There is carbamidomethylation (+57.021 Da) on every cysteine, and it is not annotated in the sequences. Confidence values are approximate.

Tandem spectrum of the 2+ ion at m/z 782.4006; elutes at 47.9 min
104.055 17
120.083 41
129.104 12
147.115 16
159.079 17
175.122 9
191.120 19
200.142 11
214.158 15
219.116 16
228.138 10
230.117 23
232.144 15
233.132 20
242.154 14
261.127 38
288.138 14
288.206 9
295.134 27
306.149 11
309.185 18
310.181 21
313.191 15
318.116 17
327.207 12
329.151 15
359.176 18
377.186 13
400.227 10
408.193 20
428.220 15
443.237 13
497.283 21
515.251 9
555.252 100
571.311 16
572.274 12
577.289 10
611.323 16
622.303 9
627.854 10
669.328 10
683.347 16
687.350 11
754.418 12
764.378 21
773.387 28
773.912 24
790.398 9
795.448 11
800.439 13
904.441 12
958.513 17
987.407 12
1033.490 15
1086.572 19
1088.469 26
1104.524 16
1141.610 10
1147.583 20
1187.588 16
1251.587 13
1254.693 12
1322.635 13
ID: QLAFAENGGVVMDGR (probable)
Mods: none
Calculated monoisotopic mass: 1562.7511 Da
Matched intensity: 25%
Backbone bonds with an ion: 10 of 14
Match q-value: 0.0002
From protein: Cytidylate kinase (cmk, A0A1D2LVR7)
Residues: 117-131
Protein's organism: Brochothrix thermosphacta
Peak assignments: imm(M) (104.055), imm(F) (120.083), y(1) (175.122), a(2) (214.158), y(2) (232.144), b(2) (242.154), b(3) (313.191), b(4)-NH3 (443.237), y(5) (577.289), prec-H2O++ (773.387), y(8) (790.398), y(9) (904.441), y(10) (1033.490), b(11) (1086.572), y(11) (1104.524), y(12) (1251.587), y(13) (1322.635)

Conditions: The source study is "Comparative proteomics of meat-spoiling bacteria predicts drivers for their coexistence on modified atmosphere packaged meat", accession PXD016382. Recorded for this sample: material: bacterial cells; medium: meat simulation medium; time: exponential growth phase. Protein digestion was performed with trypsin. Acquisition: HCD on Q Exactive HF-X.